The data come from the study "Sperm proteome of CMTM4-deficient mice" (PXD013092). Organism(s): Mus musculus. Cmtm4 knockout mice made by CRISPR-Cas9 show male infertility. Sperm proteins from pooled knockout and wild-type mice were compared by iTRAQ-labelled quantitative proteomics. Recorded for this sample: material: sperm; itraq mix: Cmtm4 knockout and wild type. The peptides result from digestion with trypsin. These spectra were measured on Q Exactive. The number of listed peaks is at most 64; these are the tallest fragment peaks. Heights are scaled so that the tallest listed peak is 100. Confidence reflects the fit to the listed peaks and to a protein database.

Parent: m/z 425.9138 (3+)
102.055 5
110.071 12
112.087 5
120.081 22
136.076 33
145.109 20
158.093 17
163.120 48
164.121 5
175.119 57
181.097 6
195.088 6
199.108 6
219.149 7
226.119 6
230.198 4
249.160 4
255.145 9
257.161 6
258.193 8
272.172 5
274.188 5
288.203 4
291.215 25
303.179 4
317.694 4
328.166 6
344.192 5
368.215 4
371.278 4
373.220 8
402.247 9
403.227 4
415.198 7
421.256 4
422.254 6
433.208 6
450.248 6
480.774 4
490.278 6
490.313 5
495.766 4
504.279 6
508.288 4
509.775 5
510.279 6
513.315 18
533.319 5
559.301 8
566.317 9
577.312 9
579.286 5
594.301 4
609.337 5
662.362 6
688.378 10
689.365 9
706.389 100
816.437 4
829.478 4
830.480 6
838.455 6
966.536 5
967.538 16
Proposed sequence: [+144.1021]-LYGREPQLR
Certainty: secure, 99%
Other possibilities: none
PTMs: an iTRAQ 4-plex tag on the N-terminus; Chemical formula: C54[13C]3H94N17[15N]O15; Calculated monoisotopic mass: 1274.7217 Da; Precursor error: -1.7 ppm; Share of listed intensity explained: 30%; Bond coverage: 6 of 8; Order not fixed by the main ion series: G3-R4, P6-Q7
Marked peaks: 102.055 imm. E, 112.087 imm. R-NH3, 136.076 imm. Y, 145.109 tag ion, 158.093 y1-NH3, 175.119 y1, 230.198 a1, 257.161 y4^2+, 258.193 b1, 288.203 y2, 317.694 b4^2+, 421.256 b2, 509.775 y8^2+, 510.279 y8^2+ 13C, 513.315 y4, 838.455 y7-NH3